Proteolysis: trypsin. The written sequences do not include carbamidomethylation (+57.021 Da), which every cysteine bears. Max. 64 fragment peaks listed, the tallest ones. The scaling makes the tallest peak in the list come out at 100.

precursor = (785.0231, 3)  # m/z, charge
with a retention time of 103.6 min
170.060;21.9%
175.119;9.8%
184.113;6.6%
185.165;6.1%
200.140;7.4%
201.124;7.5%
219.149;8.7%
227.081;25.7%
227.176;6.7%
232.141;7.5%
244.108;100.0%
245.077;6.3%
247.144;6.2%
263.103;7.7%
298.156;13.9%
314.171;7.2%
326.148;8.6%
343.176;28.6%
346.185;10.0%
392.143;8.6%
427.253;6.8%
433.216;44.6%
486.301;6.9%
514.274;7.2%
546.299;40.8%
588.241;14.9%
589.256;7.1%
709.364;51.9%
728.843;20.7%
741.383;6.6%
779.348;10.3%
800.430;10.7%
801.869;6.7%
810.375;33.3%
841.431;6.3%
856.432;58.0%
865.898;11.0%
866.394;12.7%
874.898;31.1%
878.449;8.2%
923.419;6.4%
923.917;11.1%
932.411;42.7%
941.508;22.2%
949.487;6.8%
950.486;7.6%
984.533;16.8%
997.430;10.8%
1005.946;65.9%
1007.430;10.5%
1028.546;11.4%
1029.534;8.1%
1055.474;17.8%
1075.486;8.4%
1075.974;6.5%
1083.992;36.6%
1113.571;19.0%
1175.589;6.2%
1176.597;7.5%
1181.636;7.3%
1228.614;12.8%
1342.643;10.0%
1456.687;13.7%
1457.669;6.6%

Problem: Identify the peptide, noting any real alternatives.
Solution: {"WGVFDEYNNDEKFYLSNGR": "99%"}

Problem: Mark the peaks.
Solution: 175.119: y1+, 232.141: y2+, 346.185: y3+, 433.216: y4+, 546.299: y5+, 709.364: y6+, 856.432: y7+, 984.533: y8+, 1113.571: y9+, 1342.643: y11+, 1456.687: y12+, 728.843: y12++, 810.375: y13++, 874.898: y14++, 932.411: y15++, 1005.946: y16++, 1055.474: y17++, 1083.992: y18++, 244.108: b2+, 343.176: b3+, 801.869: y13-NH3++, 865.898: y14-H2O++, 866.394: y14-NH3++, 997.430: y16-NH3++, 1075.486: y18-NH3++, 779.348: precursor-NH3+++, 201.124: internal LS, 219.149: internal VF-CO, 245.077: internal DE, 247.144: internal VF, 263.103: internal FD, 392.143: internal FDE

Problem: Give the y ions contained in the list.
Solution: y1, y2, y3, y4, y5, y6, y7, y8, y9, y11, y12, y13, y14, y15, y16, y17 and y18.